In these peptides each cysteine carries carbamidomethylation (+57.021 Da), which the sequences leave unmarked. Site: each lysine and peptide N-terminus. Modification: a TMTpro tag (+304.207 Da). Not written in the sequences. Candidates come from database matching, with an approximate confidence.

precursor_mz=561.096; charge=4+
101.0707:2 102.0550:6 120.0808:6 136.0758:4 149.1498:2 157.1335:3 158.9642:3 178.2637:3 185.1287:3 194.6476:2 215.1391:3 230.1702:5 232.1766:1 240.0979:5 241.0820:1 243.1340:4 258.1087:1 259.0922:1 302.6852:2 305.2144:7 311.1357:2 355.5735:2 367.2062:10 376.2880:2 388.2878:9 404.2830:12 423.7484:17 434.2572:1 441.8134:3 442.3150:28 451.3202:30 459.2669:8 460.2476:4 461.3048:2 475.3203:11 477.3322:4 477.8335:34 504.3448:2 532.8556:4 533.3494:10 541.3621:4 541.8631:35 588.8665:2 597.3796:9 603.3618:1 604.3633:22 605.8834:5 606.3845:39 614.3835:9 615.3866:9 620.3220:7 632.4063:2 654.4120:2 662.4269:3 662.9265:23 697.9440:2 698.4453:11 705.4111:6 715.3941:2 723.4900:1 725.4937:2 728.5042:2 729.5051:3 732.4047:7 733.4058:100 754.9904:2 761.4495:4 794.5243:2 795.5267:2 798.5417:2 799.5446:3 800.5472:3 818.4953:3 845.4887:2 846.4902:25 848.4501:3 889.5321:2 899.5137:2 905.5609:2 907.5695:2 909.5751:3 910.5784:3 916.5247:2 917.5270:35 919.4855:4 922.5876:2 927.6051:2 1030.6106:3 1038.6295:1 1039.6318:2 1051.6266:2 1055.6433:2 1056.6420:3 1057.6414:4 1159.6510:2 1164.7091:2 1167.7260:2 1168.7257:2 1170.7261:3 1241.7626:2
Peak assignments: y1 451.3202, y2++ 442.3150, y3++ 477.8335, y4++ 541.8631, y5++ 606.3845, y6++ 662.9265, y7++ 698.4453, y8++ 754.9904, b1 404.2830, b2 475.3203, b3 604.3633, b4 733.4058, b5 846.4902, b6 917.5270, b7 1030.6106, b8 1159.6510, y4-NH3++ 533.3494, y5-H2O++ 597.3796, y6-NH3++ 654.4120, b4-H2O 715.3941, b6-H2O 899.5137, a1 376.2880, a4 705.4111, a5 818.4953, a6 889.5321, internal LA-CO 157.1335, internal LA 185.1287, internal EL-CO 215.1391, internal EQ-H2O 240.0979, internal EE-H2O 241.0820, internal EL 243.1340, internal EQ 258.1087, internal EE 259.0922, internal AK 504.3448, internal QAK 632.4063, internal EQAK 761.4495, immonium Q 101.0707, immonium E 102.0550, whole tag 305.2144
Candidate: VAEELALEQAKK (secure)
Modifications: only the fixed ones; Bond coverage: 11 of 11; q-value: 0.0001; Protein's organism: Mus musculus

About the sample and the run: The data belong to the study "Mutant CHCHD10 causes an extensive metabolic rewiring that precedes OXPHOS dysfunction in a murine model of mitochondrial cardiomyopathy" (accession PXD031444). Organism of origin: Mus musculus. Experimental condition: material: heart. The protein sample was treated with trypsin for digestion. Data were collected with HCD fragmentation on Orbitrap Fusion Lumos.